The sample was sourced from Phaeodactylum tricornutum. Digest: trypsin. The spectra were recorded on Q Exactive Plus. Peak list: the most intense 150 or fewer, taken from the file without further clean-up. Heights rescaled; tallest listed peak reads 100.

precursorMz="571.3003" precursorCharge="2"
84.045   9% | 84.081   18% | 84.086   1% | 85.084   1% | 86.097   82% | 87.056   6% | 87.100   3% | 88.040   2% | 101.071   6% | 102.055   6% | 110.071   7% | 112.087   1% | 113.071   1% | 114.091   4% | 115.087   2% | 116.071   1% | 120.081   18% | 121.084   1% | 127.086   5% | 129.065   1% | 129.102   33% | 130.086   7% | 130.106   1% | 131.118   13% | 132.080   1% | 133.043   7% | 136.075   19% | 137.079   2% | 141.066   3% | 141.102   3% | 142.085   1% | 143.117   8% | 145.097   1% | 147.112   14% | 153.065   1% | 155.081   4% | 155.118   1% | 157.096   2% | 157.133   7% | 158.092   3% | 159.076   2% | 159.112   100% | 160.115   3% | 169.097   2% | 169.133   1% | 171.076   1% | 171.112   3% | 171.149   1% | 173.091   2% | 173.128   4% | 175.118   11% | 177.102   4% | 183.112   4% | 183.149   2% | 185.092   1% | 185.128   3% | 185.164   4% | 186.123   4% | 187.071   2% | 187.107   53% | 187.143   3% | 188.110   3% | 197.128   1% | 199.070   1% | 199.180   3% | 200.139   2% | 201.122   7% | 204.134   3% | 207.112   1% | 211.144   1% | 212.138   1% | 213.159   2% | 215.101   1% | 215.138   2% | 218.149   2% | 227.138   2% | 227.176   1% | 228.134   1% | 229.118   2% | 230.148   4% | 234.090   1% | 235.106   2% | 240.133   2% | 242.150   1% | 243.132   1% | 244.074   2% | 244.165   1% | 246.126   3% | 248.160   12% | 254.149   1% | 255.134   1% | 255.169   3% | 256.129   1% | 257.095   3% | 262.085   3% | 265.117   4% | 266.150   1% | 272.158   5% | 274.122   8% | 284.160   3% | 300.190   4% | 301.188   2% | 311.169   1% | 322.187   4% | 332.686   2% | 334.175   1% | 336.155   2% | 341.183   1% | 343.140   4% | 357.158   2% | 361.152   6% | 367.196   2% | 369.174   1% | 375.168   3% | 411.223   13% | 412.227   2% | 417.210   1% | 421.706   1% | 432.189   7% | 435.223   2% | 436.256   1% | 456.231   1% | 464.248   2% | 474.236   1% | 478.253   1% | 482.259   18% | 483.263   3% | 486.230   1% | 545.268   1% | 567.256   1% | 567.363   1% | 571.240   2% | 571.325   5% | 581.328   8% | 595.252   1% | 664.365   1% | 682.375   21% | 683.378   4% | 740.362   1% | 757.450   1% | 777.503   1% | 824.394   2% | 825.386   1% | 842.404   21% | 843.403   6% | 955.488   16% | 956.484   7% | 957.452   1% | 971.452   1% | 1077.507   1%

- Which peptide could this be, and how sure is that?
  SVLC[+57.0215]TVAYTK
Match confidence: firm

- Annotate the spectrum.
  a2 (159.11), imm(L/I) (86.10), b2 (187.11), y1-H2O (129.10), y6 (682.38), y7 (842.40), imm(Y) (136.08), imm(K-NH3) (84.08), y4 (482.26), y8 (955.49), y1 (147.11), y3 (411.22), y2 (248.16), internal-VA-CO (143.12), y5 (581.33), internal-LC[+57.0215] (274.12), y1-NH3 (130.09), internal-C[+57.0215]TVA (432.19), internal-TV (201.12), y8 isotope (956.48), imm(C(cam)) (133.04), y7 isotope (843.40), internal-C[+57.0215]TV (361.15), internal-TVA (272.16), b3 (300.19), y2-H2O (230.15), internal-YT (265.12), internal-C[+57.0215]TV-H2O (343.14), y6 isotope (683.38), internal-VL-CO (185.16), internal-TV-H2O (183.11), internal-TV-CO (173.13), imm(L/I) isotope (87.10), internal-VA (171.11), a2 isotope (160.12), y4 isotope (483.26), internal-C[+57.0215]T (262.09), internal-LC[+57.0215]-CO (246.13), b2 isotope (188.11), internal-LC[+57.0215]T (375.17), internal-TVAY (435.22), y3 isotope (412.23), internal-AY (235.11), internal-VL (213.16), internal-LC[+57.0215]T-H2O (357.16), y6-H2O 2+ (332.69), internal-AYT (336.16), b2-H2O (169.10), y4-H2O (464.25), internal-C[+57.0215]T-H2O (244.07), imm(Y) isotope (137.08), y7-H2O (824.39), y7 2+ (421.71), y1-H2O isotope (130.11), imm(K-NH3) isotope (85.08), internal-VLC[+57.0215]T (474.24), internal-AY-CO (207.11), internal-VAY (334.18), internal-TVA-H2O (254.15), y6-H2O (664.37), y7-NH3 (825.39), y8 2+ (478.25), internal-C[+57.0215]T-CO (234.09)

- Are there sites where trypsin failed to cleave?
  None were missed.

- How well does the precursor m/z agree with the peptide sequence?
  The calculated m/z comes out at 571.2997, for an error of +1.0 ppm.

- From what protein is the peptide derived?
  NAD(P)-binding domain-containing protein (PTTT1_LOCUS40423, A0A8J9SFD2), residues 96 to 105.